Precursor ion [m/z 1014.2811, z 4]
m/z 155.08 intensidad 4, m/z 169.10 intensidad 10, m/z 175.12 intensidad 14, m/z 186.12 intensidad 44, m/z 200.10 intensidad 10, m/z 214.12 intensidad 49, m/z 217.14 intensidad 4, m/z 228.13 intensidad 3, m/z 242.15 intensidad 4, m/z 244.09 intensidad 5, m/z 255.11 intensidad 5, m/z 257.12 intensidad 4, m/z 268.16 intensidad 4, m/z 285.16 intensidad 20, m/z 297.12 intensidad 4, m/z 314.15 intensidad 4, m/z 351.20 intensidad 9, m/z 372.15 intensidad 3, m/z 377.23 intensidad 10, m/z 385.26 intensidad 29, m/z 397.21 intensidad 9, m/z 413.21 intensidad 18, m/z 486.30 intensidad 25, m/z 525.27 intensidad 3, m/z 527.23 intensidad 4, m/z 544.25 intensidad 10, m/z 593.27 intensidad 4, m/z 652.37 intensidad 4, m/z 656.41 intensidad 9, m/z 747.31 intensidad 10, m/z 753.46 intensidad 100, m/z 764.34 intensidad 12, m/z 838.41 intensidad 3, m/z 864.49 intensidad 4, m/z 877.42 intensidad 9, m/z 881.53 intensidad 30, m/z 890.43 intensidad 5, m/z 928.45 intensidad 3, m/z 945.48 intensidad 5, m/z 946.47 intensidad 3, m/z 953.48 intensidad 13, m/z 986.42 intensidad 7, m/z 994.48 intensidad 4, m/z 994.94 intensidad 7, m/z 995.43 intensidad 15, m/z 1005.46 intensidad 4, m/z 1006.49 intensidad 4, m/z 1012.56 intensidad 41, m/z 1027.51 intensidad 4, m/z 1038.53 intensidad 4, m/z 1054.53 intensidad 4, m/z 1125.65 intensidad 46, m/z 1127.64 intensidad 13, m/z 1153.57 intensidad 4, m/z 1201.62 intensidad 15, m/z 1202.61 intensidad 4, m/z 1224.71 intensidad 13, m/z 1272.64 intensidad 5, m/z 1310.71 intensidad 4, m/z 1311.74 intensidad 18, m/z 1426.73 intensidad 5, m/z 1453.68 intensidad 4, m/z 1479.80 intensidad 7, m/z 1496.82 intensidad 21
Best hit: NVAQMGYIQFQTRPVTAPAIDQQGQSVLMQPGLTPLR
ID confidence: very high, 99%
Other contenders: nothing close
Calculated mass: 4053.0928 Da
Mass error: +0.6 ppm
Backbone bonds with an ion: 18 of 36
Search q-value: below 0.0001
Source protein: Glycosyl transferase, family 25 (SPO3385, Q5LN27)
Residues: 149-185
Order not fixed by the main ion series: N1-V2, G6-Y7, Q9-A17, P18-Q23, G24-Q25, G32-L33, P35-L36
Labelled peaks: 753.46 y7 | 214.12 b2 | 1125.65 y10 | 186.12 a2 | 1012.56 y9 | 881.53 y8 | 385.26 y3 | 486.30 y4 | 1496.82 y14 | 285.16 b3 | 1311.74 y12 | 413.21 b4 | 175.12 y1 | 953.48 b17^2 | 1224.71 y11 | 764.34 b7 | 377.23 y7^2 | 169.10 AP internal | 747.31 b7-NH3 | 544.25 b5 | 200.10 AQ internal | 877.42 b8 | 656.41 y6 | 397.21 PAID internal | 1479.80 y14-NH3 | 244.09 DQ internal | 155.08 PG internal | 314.15 QQG internal | 527.23 b5-NH3 | 268.16 PGL internal | 242.15 IQ internal | 257.12 QQ internal | 864.49 y8-NH3 | 525.27 PAIDQ internal | 372.15 DQQ internal

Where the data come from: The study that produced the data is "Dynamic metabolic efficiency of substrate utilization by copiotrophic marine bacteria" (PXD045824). The study covers Alteromonas macleodii and Ruegeria pomeroyi DSS-3. The sample: strain: DSS-3; material: cells; medium: acetate. Cleavage enzyme: trypsin. Acquired on Orbitrap Fusion.